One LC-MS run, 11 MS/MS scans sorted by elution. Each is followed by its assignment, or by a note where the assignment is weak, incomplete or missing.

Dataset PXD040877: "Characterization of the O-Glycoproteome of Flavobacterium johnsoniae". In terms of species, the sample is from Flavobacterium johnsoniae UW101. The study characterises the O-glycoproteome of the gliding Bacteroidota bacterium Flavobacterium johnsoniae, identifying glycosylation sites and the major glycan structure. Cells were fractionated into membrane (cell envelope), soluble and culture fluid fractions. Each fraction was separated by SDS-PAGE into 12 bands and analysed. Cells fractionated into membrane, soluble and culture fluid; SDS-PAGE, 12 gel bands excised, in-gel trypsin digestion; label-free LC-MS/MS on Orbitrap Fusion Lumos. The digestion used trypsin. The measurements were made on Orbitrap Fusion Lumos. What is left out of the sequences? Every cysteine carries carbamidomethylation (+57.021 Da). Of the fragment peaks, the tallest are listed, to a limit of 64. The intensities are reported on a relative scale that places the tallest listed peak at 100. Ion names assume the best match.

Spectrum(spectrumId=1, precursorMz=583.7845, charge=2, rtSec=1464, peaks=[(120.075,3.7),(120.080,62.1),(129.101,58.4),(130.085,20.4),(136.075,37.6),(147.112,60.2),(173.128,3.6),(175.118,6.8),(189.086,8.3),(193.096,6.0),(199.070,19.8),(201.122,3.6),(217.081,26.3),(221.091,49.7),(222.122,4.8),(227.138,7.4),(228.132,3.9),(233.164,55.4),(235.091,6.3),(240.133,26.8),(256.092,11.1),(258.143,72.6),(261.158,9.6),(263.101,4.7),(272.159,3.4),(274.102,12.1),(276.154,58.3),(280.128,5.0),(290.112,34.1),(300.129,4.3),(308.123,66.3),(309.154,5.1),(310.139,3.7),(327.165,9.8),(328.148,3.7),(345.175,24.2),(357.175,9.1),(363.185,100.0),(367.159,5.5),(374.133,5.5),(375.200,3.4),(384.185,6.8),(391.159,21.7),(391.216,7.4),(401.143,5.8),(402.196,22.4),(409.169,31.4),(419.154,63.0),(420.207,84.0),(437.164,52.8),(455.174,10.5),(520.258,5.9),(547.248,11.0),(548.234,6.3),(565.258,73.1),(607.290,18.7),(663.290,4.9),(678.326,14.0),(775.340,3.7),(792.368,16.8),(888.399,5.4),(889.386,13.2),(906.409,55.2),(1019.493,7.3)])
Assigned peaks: y1 +K 147.112 | y3 +TE[Methyl] 391.216 | y4 +E 520.258 | y5 +S 607.290 | y6 +A 678.326 | y7 +N 792.368 | y8 +N 906.409 | y9 +L 1019.493 | b2 +FL 261.158 | b3 +N 375.200 | y1-H2O 129.101 | y1-NH3 130.085 | y2-H2O 272.159 | y7-NH3 775.340 | y8-H2O 888.399 | y8-NH3 889.386 | a2 233.164 | int NNA 300.129 | immonium F 120.080
Putative IDs:
1. FLNNASETE[Methyl]K, 0.45
2. FLNNASE[Methyl]TEK, 0.30
3. something unlisted, 0.25
These differ only in where the modification sits.

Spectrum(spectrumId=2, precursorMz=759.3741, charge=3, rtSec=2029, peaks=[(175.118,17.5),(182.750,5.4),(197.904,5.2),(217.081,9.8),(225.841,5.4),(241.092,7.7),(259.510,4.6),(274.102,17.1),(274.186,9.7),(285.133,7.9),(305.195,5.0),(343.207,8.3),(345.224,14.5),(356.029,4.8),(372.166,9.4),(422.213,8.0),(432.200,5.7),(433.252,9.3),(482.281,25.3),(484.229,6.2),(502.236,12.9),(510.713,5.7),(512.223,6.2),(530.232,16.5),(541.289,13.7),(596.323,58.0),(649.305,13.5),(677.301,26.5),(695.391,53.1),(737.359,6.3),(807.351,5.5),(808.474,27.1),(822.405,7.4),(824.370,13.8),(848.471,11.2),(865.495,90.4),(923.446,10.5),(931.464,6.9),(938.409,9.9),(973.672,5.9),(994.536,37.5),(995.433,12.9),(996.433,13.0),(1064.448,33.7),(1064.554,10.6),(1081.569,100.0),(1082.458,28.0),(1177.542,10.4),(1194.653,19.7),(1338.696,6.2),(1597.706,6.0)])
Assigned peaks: y1 +R 175.118 | y2 +V 274.186 | y3 +A 345.224 | y4 +H 482.281 | y5 +N 596.323 | y6 +V 695.391 | y7 +L 808.474 | y8 +G 865.495 | y8++ 433.252 | y9 +E 994.536 | y10 +S 1081.569 | y10++ 541.289 | y11 +I 1194.653 | y13 +GS 1338.696 | b5 530.232 | b6 +F 677.301 | b7 +F 824.370 | b8 +N 938.409 | b9 +G 995.433 | b10 +S 1082.458 | y8-NH3 848.471 | b5-H2O 512.223 | b10-H2O 1064.448 | b11-H2O 1177.542 | a5 502.236 | a6 649.305 | int SE 217.081 | int SEG 274.102 | int HF 285.133 | int FSH 372.166 | int VNHA 422.213 | int HFF 432.200 | b9 M+1 996.433
Putative IDs:
1. TGFSHFFNGSISEGLVNHAVR, 0.99
Mods: none; Elemental formula: C102H150N30O30; Intensity explained: 86%

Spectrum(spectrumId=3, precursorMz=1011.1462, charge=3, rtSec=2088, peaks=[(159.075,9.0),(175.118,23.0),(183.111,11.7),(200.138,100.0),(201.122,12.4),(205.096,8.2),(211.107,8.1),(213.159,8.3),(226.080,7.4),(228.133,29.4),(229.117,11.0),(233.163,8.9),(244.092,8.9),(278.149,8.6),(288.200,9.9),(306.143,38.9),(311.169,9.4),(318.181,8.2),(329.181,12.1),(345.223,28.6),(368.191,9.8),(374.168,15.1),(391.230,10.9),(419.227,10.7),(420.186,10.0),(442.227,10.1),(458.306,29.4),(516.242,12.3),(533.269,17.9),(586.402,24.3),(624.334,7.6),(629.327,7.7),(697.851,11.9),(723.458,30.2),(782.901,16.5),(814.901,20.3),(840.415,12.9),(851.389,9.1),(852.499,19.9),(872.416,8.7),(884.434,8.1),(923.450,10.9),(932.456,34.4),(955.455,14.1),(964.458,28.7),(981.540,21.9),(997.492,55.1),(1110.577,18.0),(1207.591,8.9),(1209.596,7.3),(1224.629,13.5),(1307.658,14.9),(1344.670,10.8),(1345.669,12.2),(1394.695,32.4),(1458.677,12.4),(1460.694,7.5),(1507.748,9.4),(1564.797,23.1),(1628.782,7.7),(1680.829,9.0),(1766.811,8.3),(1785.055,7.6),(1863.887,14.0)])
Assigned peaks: y1 +R 175.118 | y2 +I 288.200 | y3 +G 345.223 | y4 +L 458.306 | y5 +K 586.402 | y6 +H 723.458 | y7 +E 852.499 | y8 +E 981.540 | y9 +E 1110.577 | y10 +N 1224.629 | y12 +SM[Oxidation] 1458.677 | y14 +GI 1628.782 | y14++ 814.901 | y15++ +N[Deamidated] 872.416 | y17++ +PS 964.458 | b2 +NI 228.133 | b3 +T 329.181 | b5 +GF 533.269 | y10-NH3 1207.591 | y11-CH4SO 1307.658 | y12-CH4SO 1394.695 | y14-CH4SO 1564.797 | y14-CH4SO++ 782.901 | y15-CH4SO++ 840.415 | y17-CH4SO++ 932.456 | y17-H2O++ 955.455 | b2-NH3 211.107 | b3-H2O 311.169 | b4-H2O 368.191 | b5-NH3 516.242 | b6-NH3 629.327 | a2 200.138 | int TG 159.075 | int IS-H2O 183.111 | int IS 201.122 | int GF 205.096 | int IV 213.159 | int EN-H2O 226.080 | int VE 229.117 | int EN 244.092 | int TGF 306.143 | int GFI 318.181 | int ITGF 419.227
Putative IDs:
1. NITGFIVENDPSN[Deamidated]GISM[Oxidation]NEEEHKLGIR selected as M+1, 0.90
Mods: deamidation on N13 and oxidation on M17; Elemental formula: C128H204N36O47S; Intensity explained: 76%

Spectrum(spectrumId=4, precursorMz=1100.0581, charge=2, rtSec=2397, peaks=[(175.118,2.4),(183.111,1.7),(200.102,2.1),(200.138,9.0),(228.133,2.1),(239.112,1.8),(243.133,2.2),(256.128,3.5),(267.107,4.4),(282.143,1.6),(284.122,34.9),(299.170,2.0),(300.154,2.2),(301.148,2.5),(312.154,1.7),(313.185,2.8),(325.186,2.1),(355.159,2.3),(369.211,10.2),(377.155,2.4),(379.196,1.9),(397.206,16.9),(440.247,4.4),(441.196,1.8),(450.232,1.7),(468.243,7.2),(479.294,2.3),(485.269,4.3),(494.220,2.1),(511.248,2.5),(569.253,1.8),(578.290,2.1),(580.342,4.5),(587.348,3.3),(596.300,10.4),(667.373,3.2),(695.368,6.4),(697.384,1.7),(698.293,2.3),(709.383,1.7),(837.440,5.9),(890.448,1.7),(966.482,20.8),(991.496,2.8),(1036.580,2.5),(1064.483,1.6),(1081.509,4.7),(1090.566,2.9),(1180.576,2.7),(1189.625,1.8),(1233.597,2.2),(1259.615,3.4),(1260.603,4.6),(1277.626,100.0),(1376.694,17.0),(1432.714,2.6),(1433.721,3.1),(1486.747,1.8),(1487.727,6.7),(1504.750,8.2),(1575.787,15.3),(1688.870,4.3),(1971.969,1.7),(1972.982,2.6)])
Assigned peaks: y3 +YLR[Dimethyl] 479.294 | y4 +T 580.342 | y5 +E 709.383 | y6 +Q 837.440 | y7 +E 966.482 | y8 +D 1081.509 | y9 +V 1180.576 | y10 +P 1277.626 | y11 +V 1376.694 | y12 +Q 1504.750 | y13 +A 1575.787 | y14 +I 1688.870 | b2 +NL 228.133 | b3 +P 325.186 | b5 +GE 511.248 | b7 +IA 695.368 | y8-NH3 1064.483 | y10-H2O 1259.615 | y10-NH3 1260.603 | y12-H2O 1486.747 | y12-NH3 1487.727 | b5-NH3 494.220 | a2 200.138 | a7 667.373 | int AQ 200.102 | int EI 243.133 | int GEI-H2O 282.143 | int PGE 284.122 | int AQV 299.170 | int GEI 300.154 | int PVD 312.154 | int IAQ 313.185 | int LPGE 397.206 | int PVDE 441.196 | int PGEIA 468.243 | int PVDEQ 569.253 | int PGEIAQ 596.300 | int PVDEQE 698.293
Putative IDs:
1. NLPGEIAQVPVDEQETYLR[Dimethyl], 0.50
2. something unlisted, 0.50

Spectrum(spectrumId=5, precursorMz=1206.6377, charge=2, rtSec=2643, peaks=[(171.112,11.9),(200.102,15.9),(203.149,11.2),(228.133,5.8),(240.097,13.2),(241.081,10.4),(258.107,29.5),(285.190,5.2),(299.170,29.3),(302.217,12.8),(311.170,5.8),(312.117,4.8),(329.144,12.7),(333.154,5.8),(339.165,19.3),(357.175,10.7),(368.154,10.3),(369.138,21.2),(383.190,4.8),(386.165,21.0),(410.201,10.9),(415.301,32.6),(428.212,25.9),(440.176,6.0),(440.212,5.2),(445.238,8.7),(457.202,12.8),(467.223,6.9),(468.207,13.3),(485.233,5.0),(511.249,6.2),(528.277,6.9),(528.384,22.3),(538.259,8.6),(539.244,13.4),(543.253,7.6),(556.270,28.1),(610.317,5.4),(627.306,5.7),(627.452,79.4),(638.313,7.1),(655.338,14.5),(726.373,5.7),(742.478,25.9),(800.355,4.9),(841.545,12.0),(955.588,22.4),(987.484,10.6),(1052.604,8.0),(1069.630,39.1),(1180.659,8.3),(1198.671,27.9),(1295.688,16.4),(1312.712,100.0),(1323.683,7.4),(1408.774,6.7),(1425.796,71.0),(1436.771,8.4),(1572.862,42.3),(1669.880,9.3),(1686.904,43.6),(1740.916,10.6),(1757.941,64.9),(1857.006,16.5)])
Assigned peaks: y1 +R[Dimethyl] 203.149 | y2 +V 302.217 | y3 +L 415.301 | y4 +I 528.384 | y5 +V 627.452 | y6 +D 742.478 | y7 +V 841.545 | y8 +N 955.588 | y9 +N 1069.630 | y10 +E 1198.671 | y11 +N 1312.712 | y12 +I 1425.796 | y13 +F 1572.862 | y14 +N 1686.904 | y15 +A 1757.941 | y16 +V 1857.006 | b2 +VA 171.112 | b3 +Q 299.170 | b4 +E 428.212 | b5 +Q 556.270 | b6 +V 655.338 | b7 +A 726.373 | b9 +NF 987.484 | y2-NH3 285.190 | y9-NH3 1052.604 | y10-H2O 1180.659 | y11-NH3 1295.688 | y12-NH3 1408.774 | y14-NH3 1669.880 | y15-NH3 1740.916 | b4-H2O 410.201 | b5-H2O 538.259 | b5-NH3 539.244 | b6-NH3 638.313 | a5 528.277 | int AQ 200.102 | int QV 228.133 | int QE-H2O 240.097 | int QE 258.107 | int AQE 329.144 | int ANF 333.154 | int EQV-H2O 339.165 | int EQV 357.175 | int QEQ-H2O 368.154 | int QEQ 386.165 | int AQEQ 457.202 | int QEQV 485.233
Putative IDs:
1. VAQEQVANFINENNVDVILVR[Dimethyl], 0.90
Mods: dimethylation on R21; Elemental formula: C106H174N30O34; Intensity explained: 89%

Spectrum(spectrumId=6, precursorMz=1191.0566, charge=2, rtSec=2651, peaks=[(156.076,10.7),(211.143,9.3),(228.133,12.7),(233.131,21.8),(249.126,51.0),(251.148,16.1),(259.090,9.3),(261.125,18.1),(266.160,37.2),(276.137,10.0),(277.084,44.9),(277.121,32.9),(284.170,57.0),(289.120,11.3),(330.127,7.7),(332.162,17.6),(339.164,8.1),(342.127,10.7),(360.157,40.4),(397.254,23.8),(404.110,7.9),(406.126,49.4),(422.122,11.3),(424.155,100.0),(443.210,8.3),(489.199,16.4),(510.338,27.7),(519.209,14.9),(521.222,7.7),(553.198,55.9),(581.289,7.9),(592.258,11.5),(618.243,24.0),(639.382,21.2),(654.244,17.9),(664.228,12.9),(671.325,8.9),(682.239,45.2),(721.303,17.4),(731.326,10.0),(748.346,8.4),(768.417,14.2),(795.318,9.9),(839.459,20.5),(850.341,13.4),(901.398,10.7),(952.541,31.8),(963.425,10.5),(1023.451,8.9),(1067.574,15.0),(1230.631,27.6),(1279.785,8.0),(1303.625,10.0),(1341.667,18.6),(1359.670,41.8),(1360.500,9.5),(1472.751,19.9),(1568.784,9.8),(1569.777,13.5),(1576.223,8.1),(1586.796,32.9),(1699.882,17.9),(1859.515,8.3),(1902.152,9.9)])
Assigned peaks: y2 +HK 284.170 | y3 +L 397.254 | y4 +L 510.338 | y5 +E 639.382 | y6 +E 768.417 | y7 +A 839.459 | y8 +L 952.541 | y9 +D 1067.574 | y10 +Y 1230.631 | y11 +E 1359.670 | y12 +I 1472.751 | y13 +N 1586.796 | y14 +L 1699.882 | b2 +M[Dioxidation]I 277.121 | b3 +M[Oxidation] 424.155 | b4 +E 553.198 | b5 +E 682.239 | b6 +L 795.318 | y2-H2O 266.160 | y11-H2O 1341.667 | y13-H2O 1568.784 | y13-NH3 1569.777 | b3-CH4SO 360.157 | b4-CH4SO 489.199 | b5-CH4SO 618.243 | b5-H2O 664.228 | b6-CH4SO 731.326 | a2 249.126 | a5 654.244 | int LN 228.133 | int IM[Oxidation]-CO 233.131 | int LH 251.148 | int EE 259.090 | int IM[Oxidation] 261.125 | int M[Oxidation]E 277.084 | int AEE 330.127 | int M[Oxidation]EE 406.126 | int LAEE 443.210 | int IM[Oxidation]EE 519.209 | int IEYD 521.222
Putative IDs:
1. M[Dioxidation]IM[Oxidation]EELNIEYDLAEELLHK, 0.90
Mods: dioxidation on M1 and oxidation on M3; Elemental formula: C103H165N23O37S2; Intensity explained: 81%

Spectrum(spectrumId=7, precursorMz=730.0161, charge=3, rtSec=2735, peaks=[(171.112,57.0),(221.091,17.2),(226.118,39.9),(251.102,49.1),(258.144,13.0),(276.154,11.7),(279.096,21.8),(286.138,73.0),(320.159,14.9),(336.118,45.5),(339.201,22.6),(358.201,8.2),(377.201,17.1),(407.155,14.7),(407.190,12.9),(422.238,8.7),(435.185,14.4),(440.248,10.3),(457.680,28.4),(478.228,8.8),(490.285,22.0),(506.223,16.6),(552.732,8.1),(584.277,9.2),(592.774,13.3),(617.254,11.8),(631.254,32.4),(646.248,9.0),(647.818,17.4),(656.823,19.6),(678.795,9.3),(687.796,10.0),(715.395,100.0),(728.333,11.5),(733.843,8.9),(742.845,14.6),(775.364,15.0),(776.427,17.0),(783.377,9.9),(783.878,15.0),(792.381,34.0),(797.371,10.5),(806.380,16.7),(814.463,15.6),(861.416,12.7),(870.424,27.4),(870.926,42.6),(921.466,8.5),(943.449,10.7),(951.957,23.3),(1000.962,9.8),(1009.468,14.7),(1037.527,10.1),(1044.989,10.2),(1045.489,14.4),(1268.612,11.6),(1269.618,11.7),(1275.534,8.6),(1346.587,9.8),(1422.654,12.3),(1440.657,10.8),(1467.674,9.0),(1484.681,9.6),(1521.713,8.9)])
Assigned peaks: y2 +EK 276.154 | y3 +T 377.201 | y4 +L 490.285 | y6 +PQ 715.395 | y6++ 358.201 | y7 +V 814.463 | y13 1484.681 | y13++ 742.845 | y14++ +V 792.381 | y16++ +GV 870.424 | y17++ +Y 951.957 | y18++ +D 1009.468 | y19++ +A 1044.989 | b2 +VA 171.112 | b3 +D 286.138 | b5 +YG 506.223 | y13-H2O++ 733.843 | y14-H2O++ 783.377 | y16-H2O++ 861.416 | y17-NH3++ 943.449 | y18-NH3++ 1000.962 | a3 258.144 | a5 478.228 | int YG 221.091 | int PQ 226.118 | int DY-CO 251.102 | int DY 279.096 | int YGV 320.159 | int DYG 336.118 | int PQL 339.201 | int ADYG 407.155 | int DYGV 435.185 | int PQLT 440.248 | y14-H2O++ M+1 783.878 | y16++ M+1 870.926 | y19++ M+1 1045.489
Putative IDs:
1. VADYGVVGDAFEIVPQLTEK with a calcium ion in place of two protons (+37.947 Da) (unlocalised), 0.90

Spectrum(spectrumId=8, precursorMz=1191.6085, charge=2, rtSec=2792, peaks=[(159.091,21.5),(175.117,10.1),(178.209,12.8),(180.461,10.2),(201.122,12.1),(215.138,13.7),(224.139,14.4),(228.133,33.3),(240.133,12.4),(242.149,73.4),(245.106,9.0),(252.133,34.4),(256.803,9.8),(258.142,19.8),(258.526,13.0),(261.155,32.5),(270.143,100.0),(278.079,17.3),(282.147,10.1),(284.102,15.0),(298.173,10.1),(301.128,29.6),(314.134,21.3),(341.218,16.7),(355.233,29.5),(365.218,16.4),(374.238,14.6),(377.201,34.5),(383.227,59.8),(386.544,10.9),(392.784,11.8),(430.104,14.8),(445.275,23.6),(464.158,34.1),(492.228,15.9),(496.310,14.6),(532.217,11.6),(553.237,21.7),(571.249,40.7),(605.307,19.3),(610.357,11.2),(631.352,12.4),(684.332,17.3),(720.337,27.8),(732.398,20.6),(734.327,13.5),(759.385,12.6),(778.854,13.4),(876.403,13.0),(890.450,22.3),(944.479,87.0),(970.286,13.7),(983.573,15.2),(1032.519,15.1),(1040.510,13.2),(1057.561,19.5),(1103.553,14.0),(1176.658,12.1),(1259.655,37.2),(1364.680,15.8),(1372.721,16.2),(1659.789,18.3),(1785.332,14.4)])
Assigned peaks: y3 +TEK 377.201 | y4 +D 492.228 | y5 +L 605.307 | y6 +D 720.337 | y8 +GL 890.450 | y10 +AA 1032.519 | y11 +A 1103.553 | y16 1659.789 | b2 +[Acetyl]-NL 270.143 | b3 +L 383.227 | b4 +L 496.310 | b5 +N 610.357 | y2-H2O 258.142 | b2-H2O 252.133 | b3-H2O 365.218 | a2 242.149 | a3 355.233 | int LLN 341.218
Putative IDs:
1. [Acetyl]-NLLLNIASHNFAAAGLDLDTEK, 0.85
2. something unlisted, 0.15
Mods: acetylation on the N-terminus; Elemental formula: C105H168N28O35; Intensity explained: 39%

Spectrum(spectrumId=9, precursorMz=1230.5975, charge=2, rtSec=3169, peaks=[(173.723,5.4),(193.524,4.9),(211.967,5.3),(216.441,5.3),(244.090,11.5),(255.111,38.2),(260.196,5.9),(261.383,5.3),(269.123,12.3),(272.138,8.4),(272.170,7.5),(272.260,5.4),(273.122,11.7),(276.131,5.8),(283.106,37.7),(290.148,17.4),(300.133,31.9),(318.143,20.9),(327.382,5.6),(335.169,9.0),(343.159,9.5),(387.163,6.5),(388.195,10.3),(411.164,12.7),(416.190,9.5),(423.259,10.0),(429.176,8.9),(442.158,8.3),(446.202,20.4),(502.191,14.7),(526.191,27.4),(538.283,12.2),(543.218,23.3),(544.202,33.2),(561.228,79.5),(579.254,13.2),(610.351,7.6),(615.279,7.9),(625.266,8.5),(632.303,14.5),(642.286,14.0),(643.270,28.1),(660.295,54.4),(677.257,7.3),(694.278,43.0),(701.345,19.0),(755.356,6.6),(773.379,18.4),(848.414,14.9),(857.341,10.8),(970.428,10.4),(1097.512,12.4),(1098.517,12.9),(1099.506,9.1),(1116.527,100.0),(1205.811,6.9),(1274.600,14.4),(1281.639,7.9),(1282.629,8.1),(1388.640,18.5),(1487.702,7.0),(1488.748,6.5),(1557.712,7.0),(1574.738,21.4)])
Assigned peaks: y2 +LK 260.196 | y3 +Y 423.259 | y4 +D 538.283 | y5 +Y 701.345 | y6 +F 848.414 | y9 +PGN 1116.527 | y11 +GT 1274.600 | y12 +N 1388.640 | y13 +V 1487.702 | y14 +S 1574.738 | b2 +[Acetyl]-QF 318.143 | b3 +Q 446.202 | b4 +D 561.228 | b5 +V 660.295 | b6 +L 773.379 | y9-H2O 1098.517 | y9-NH3 1099.506 | y14-NH3 1557.712 | b2-H2O 300.133 | b3-NH3 429.176 | b4-H2O 543.218 | b4-NH3 544.202 | b5-H2O 642.286 | b5-NH3 643.270 | a2 290.148 | a5 632.303 | int QD 244.090 | int PGN 269.123 | int FQ 276.131 | int QDV 343.159 | int PGNF 416.190 | int YDY 442.158 | int PGNFY 579.254 | int PGNFYD 694.278
Putative IDs:
1. [Acetyl]-QFQDVLLSVNGTPGNFYDYLK, 0.85
2. something unlisted, 0.15
Mods: acetylation on the N-terminus; Elemental formula: C114H166N26O35; Intensity explained: 69%

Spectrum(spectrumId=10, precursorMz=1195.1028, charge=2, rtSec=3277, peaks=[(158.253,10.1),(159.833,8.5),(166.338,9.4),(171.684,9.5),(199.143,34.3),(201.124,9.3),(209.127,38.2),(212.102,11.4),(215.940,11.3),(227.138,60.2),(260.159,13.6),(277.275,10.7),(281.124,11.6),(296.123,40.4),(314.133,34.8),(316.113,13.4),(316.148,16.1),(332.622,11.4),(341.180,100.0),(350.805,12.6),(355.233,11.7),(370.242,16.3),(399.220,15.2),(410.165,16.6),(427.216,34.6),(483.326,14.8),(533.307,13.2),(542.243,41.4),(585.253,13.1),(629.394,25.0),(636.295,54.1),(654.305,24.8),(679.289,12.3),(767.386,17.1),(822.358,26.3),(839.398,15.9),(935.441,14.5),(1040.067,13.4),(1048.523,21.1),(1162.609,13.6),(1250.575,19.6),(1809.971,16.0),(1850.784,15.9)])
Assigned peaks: y3 +IGA 260.159 | y6 +KQL 629.394 | b2 +[Acetyl]-IA 227.138 | b3 +N 341.180 | b6 +PSE 654.305 | b7 +I 767.386 | y4-H2O 355.233 | b2-H2O 209.127 | b6-H2O 636.295 | a2 199.143 | int PSE-H2O 296.123 | int PSE 314.133 | int DEA 316.113 | int IDS 316.148 | int KQL 370.242 | int PSEI 427.216 | int KQLI 483.326 | int YKQL 533.307 | int PSEID 542.243
Putative IDs:
1. [Acetyl]-IANPSEIDSLLSDEAYKQLIGA, 0.40
2. something unlisted, 0.60

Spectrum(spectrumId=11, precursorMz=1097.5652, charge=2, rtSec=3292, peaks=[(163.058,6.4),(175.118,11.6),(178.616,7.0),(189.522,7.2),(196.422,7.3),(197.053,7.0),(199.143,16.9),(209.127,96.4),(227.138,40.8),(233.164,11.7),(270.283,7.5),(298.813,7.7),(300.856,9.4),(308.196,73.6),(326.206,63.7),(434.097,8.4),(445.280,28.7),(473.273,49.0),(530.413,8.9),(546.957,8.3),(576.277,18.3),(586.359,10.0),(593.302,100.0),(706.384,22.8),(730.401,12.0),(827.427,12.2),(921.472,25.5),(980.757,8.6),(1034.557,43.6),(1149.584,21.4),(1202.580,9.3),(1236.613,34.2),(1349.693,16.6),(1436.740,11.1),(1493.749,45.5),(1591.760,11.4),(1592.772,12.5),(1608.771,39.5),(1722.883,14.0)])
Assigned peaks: y1 +R 175.118 | y5 593.302 | y6 +L 706.384 | y8 +SQ 921.472 | y9 +L 1034.557 | y10 +D 1149.584 | y11 +S 1236.613 | y12 +L 1349.693 | y13 +S 1436.740 | y14 +G 1493.749 | y15 +D 1608.771 | b2 +[Delta:H(2)C(2)]-VT 227.138 | b3 +V 326.206 | b4 +F 473.273 | b5 +I 586.359 | y5-NH3 576.277 | y15-NH3 1591.760 | b2-H2O 209.127 | b3-H2O 308.196 | b8-H2O 827.427 | a2 199.143 | a4 445.280 | y15-NH3 M+1 1592.772
Putative IDs:
1. [Delta:H(2)C(2)]-VTVFIDGSLSDLSQLPSSFR, 0.90
Mods: an acetaldehyde adduct on the N-terminus; Intensity explained: 85%